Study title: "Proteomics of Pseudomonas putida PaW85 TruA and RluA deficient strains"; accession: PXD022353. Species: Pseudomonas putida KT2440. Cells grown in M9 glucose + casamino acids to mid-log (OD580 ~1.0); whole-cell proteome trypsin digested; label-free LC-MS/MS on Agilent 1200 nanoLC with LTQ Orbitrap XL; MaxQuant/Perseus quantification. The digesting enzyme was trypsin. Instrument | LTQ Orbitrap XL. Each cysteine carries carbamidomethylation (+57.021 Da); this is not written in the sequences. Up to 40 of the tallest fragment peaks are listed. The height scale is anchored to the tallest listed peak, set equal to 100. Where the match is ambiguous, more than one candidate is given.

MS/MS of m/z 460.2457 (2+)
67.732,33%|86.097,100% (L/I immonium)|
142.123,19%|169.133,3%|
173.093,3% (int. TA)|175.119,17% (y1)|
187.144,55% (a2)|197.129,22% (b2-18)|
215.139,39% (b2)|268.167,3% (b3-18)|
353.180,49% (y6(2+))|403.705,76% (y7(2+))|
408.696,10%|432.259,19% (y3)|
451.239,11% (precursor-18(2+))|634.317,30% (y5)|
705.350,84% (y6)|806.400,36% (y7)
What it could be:
- LTASDKER, 99%
PTMs: none; Molecular formula: C37H66N12O15; Monoisotopic mass: 918.4771 Da; Precursor error: -0.2 ppm; Matched intensity: 89%; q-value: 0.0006; From protein: OmpA family protein (PP_1121, Q88NT3); Residues: 133-140; Precursor neutral mass: 918.477 Da